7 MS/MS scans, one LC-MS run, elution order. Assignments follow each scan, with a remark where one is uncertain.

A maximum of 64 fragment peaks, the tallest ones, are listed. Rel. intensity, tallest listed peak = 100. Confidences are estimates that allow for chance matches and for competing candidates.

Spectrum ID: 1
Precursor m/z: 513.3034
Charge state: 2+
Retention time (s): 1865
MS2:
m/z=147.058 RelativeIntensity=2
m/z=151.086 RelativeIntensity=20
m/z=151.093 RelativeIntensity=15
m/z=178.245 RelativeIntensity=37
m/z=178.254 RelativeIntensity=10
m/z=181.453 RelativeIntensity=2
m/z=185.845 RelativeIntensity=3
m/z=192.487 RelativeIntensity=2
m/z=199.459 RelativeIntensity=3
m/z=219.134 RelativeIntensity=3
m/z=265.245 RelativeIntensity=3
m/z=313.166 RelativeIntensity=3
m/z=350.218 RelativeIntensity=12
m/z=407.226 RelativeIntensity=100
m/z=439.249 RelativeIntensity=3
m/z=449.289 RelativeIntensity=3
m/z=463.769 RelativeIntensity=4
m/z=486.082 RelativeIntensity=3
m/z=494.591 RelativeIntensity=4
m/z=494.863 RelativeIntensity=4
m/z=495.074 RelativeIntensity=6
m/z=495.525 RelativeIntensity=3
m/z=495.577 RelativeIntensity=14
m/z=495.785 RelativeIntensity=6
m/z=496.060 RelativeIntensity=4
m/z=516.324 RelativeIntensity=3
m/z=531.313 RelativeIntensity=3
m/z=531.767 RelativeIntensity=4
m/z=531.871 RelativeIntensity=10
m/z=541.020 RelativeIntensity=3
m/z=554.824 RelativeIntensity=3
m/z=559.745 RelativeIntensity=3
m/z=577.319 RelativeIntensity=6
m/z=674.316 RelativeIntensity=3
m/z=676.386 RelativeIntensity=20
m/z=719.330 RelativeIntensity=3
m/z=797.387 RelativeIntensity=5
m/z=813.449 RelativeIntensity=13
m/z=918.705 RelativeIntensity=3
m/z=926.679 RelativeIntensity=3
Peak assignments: 219.134 [y_2], 577.319 [y_5], 676.386 [y_6], 813.449 [y_7], 407.226 [y_7++], 463.769 [y_8++], 350.218 [b_3], 449.289 [b_4]
Rank 1: VLHVKTESL 0.95
Modified residues: none
Chemical formula: C46H80N12O14
Explained intensity: 45%
Cleavages seen: 5 of 8
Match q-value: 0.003

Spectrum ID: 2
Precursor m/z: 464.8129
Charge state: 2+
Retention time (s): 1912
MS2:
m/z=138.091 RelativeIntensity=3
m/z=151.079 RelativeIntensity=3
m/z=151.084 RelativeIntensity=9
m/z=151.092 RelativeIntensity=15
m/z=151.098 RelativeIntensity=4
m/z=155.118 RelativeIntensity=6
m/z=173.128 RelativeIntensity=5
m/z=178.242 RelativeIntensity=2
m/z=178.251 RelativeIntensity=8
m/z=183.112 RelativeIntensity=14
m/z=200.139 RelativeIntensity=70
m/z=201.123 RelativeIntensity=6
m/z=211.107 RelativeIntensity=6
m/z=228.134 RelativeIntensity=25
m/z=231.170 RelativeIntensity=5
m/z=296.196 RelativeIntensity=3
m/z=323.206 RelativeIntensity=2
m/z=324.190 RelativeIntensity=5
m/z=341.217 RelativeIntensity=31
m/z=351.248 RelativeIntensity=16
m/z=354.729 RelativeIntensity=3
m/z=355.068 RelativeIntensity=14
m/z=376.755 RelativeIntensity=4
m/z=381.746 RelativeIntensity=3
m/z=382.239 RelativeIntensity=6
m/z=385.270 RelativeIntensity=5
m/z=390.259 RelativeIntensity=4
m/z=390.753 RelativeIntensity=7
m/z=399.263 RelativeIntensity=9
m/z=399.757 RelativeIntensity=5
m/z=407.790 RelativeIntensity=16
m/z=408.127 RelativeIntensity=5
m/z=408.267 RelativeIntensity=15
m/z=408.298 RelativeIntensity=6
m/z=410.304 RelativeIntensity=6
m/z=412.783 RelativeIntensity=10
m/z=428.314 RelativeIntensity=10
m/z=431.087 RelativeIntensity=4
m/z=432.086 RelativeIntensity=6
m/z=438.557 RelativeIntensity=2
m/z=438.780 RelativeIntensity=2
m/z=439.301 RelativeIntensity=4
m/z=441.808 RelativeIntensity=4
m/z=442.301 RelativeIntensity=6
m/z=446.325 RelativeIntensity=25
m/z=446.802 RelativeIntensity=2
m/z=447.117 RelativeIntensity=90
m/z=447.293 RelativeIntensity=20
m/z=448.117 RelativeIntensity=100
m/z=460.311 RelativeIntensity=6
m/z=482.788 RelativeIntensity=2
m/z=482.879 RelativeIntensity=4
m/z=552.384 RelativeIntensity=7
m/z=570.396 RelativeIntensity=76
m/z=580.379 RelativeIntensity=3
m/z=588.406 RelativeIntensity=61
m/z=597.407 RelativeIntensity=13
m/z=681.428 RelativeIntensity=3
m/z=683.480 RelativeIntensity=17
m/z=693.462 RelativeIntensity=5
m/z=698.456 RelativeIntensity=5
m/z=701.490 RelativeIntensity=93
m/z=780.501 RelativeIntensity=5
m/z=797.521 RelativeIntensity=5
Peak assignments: 231.170 [y_2], 460.311 [y_4], 588.406 [y_5], 701.490 [y_6], 351.248 [y_6++], 407.790 [y_7++], 228.134 [b_2], 341.217 [b_3], 597.407 [b_5], 698.456 [b_6], 797.521 [b_7], 399.263 [b_7++], 442.301 [y_4-H2O], 570.396 [y_5-H2O], 683.480 [y_6-H2O], 211.107 [b_2-NH3], 323.206 [b_3-H2O], 324.190 [b_3-NH3], 580.379 [b_5-NH3], 681.428 [b_6-NH3], 780.501 [b_7-NH3], 390.259 [b_7-H2O++], 390.753 [b_7-NH3++], 200.139 [a_2], 173.128 [TV-CO internal], 183.112 [TV-H2O internal], 201.123 [TV internal]
Rank 1: NLIKKTVL 0.98
Modified residues: none
Chemical formula: C43H81N11O11
Explained intensity: 55%
Cleavages seen: 7 of 7
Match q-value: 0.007

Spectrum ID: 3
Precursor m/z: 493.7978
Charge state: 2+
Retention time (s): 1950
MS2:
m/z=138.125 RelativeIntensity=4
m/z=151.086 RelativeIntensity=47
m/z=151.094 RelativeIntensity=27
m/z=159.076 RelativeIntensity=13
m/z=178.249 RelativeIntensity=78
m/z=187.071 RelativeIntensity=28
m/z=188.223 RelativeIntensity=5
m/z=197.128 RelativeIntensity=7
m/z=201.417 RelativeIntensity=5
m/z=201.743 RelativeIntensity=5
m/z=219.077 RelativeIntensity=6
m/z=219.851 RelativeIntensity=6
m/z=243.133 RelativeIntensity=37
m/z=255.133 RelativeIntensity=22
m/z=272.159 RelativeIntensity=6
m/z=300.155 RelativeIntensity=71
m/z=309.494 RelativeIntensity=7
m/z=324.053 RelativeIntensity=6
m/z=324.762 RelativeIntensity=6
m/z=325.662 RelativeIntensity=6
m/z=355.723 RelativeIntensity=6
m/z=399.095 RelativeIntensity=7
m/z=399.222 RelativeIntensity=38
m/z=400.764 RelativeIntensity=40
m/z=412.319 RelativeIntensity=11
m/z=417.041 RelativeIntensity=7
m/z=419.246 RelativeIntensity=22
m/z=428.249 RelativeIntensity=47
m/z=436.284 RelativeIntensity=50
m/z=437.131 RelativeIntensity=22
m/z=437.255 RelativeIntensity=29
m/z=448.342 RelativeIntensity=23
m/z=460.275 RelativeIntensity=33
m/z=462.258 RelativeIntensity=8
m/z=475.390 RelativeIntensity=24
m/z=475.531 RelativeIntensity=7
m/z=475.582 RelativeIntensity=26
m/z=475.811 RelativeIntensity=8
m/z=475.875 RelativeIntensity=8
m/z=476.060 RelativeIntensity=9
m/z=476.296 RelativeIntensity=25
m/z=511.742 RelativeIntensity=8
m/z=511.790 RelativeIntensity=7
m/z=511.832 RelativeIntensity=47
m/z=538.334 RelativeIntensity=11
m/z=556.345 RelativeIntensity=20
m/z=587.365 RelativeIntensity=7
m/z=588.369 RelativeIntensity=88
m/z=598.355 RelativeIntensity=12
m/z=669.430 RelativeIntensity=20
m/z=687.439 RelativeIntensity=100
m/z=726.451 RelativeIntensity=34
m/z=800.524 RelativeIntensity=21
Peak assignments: 460.275 [y_4], 588.369 [y_5], 687.439 [y_6], 800.524 [y_7], 400.764 [y_7++], 436.284 [y_8++], 187.071 [b_2], 300.155 [b_3], 399.222 [b_4], 598.355 [b_6], 726.451 [b_7], 428.249 [b_8++], 243.133 [y_2-H2O], 669.430 [y_6-H2O], 419.246 [b_8-H2O++], 159.076 [a_2], 272.159 [a_3]
Rank 1: DALVKAKEL 0.99
Modified residues: none
Chemical formula: C44H79N11O14
Explained intensity: 54%
Cleavages seen: 8 of 8
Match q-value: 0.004

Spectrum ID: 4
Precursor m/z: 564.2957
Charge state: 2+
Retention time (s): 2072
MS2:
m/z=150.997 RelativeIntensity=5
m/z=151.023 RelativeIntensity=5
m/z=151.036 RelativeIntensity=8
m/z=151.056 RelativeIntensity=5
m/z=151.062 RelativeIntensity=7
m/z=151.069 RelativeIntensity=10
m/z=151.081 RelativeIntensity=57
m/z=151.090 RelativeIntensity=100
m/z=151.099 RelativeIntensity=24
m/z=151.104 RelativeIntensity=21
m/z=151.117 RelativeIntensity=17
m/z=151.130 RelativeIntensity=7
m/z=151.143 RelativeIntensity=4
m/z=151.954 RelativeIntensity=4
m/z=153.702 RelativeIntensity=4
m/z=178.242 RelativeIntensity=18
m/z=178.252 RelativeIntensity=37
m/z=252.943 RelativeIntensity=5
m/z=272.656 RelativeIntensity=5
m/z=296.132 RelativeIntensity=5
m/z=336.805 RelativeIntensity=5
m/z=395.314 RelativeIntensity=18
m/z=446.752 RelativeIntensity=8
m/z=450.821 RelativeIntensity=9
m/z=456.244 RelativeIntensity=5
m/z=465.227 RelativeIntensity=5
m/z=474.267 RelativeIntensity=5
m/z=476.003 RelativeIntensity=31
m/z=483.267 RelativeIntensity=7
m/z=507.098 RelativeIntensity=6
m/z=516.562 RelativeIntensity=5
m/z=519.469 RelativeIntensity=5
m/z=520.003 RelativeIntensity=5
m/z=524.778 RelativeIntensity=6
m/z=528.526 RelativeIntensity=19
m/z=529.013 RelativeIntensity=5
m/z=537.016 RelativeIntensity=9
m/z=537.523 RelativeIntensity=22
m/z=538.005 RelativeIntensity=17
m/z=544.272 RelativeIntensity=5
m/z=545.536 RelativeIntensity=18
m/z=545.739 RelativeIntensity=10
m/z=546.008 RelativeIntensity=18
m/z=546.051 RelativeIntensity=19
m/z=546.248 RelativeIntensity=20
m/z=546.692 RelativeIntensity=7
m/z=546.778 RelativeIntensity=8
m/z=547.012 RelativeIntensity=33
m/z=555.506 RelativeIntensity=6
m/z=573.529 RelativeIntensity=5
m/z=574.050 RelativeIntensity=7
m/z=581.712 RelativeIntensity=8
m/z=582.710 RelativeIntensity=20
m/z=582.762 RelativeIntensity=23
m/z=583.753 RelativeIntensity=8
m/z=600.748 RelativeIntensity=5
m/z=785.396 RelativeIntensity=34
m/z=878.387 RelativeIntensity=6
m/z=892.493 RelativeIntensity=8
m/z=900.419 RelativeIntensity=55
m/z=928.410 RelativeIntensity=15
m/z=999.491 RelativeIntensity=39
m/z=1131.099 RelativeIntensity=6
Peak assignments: none
Rank 1: no confident match

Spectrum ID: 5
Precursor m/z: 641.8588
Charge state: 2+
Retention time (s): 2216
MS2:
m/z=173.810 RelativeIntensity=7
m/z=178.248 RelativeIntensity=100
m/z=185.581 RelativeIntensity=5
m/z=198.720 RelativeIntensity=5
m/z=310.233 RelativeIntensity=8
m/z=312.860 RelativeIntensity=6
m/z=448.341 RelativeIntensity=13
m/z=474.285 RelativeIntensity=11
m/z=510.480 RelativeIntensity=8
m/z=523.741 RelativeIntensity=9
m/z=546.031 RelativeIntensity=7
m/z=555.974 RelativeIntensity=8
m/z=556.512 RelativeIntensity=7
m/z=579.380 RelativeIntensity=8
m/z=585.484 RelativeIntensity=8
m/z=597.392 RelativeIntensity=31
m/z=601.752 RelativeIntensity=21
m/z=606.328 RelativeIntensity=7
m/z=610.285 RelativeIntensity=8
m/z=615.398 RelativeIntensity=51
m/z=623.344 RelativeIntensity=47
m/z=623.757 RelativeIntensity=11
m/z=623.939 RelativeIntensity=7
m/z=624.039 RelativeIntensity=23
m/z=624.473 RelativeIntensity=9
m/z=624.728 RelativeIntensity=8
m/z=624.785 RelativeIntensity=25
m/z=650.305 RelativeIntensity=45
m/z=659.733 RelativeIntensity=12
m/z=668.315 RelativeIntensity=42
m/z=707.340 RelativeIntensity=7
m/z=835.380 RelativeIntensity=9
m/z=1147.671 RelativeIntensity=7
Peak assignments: none
Rank 1: no confident match

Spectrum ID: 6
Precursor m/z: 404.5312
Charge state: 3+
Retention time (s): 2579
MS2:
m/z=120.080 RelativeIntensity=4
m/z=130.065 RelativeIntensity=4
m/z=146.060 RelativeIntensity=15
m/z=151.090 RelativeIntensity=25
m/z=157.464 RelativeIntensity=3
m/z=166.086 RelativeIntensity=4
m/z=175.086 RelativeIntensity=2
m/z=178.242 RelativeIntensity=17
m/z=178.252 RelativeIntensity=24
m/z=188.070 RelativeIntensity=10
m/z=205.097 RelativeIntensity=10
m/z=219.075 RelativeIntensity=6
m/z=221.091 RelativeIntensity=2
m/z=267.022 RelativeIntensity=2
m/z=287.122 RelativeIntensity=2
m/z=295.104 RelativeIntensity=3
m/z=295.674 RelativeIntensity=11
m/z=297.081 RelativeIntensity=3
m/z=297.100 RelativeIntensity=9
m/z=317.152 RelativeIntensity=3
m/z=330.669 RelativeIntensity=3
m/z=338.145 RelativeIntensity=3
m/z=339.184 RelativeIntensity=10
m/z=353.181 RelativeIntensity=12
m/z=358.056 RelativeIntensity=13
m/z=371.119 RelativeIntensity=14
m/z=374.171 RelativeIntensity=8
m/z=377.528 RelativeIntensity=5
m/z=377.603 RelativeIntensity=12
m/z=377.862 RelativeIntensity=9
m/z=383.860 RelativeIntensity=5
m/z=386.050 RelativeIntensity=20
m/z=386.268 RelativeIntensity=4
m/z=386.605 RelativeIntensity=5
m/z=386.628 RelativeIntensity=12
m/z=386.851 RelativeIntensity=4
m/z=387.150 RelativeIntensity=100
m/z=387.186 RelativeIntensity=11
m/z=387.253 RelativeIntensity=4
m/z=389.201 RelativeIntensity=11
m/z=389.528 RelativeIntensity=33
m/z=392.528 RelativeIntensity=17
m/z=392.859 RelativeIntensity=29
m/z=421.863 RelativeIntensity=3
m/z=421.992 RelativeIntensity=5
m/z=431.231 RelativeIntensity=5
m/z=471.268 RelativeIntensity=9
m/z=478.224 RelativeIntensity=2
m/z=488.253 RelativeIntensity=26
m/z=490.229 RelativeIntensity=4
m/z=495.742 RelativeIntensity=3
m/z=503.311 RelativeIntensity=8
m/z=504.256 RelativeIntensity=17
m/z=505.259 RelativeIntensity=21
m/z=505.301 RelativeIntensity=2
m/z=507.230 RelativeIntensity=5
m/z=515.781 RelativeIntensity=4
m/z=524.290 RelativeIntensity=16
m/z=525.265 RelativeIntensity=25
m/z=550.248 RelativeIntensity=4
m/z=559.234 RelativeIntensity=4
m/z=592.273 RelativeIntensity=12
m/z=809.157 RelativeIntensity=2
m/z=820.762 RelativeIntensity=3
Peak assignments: none
Rank 1: no confident match

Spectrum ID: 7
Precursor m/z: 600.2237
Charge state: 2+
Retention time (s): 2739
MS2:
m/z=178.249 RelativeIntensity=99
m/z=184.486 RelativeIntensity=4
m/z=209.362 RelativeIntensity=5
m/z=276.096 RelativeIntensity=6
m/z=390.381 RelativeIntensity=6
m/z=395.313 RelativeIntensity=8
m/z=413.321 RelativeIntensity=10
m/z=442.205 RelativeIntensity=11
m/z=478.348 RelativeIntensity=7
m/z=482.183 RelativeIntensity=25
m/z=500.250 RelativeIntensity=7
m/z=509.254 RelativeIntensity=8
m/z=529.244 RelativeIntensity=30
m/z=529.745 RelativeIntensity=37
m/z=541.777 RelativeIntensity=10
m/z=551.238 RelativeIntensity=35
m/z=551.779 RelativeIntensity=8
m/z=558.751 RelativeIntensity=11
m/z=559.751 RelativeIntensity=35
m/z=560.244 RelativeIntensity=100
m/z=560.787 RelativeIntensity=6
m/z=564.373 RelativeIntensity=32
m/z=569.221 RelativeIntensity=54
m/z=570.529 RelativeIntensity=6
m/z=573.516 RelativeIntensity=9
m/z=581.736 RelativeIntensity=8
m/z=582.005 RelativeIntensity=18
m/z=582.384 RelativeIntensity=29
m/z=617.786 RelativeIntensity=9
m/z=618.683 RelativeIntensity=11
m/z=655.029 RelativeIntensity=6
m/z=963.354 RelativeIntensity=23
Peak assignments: none
Rank 1: none found

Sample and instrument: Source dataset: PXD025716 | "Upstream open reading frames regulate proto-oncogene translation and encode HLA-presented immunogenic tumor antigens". Species of origin: Homo sapiens. Recorded for this sample: material: CD34-enriched hematopoietic progenitor cells from mobilized blood; clinical group: benign (no hematological malignancy); extract: HLA class I peptides (W6/32 immunoaffinity); method: nano-LC-MS/MS, Orbitrap Fusion Lumos, CID, positive. Prep note: protease digestion skipped. The data were collected using CID fragmentation.